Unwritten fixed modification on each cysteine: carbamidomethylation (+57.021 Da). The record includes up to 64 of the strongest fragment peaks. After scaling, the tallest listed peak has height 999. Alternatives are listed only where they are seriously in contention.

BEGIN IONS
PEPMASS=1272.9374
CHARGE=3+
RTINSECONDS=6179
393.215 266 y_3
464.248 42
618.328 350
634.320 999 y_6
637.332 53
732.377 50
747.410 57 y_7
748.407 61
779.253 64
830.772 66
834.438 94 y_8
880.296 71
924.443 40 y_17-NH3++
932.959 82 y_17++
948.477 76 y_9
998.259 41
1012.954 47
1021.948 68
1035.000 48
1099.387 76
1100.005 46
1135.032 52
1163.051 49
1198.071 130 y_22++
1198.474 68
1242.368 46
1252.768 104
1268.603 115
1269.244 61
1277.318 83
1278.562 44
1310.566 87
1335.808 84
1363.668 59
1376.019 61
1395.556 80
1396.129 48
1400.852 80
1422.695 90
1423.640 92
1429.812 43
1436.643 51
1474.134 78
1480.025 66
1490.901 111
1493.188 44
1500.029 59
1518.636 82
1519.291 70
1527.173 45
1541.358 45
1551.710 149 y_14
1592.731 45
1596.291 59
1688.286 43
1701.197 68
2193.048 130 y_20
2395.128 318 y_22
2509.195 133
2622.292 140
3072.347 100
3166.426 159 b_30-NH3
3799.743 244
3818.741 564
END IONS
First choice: GSDNDASMTAFVLIAMQEASLLCEQSVNSLPGSM[+15.9949]VK
Estimated probability: 0.90
Modified residues: oxidation on M34
Matched intensity: 36%
Backbone bonds with an ion: 9 of 35
Neutral mass: 3815.790 Da

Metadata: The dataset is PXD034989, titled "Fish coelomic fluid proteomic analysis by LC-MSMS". The sample was digested using trypsin. Instrument of acquisition: timsTOF Pro.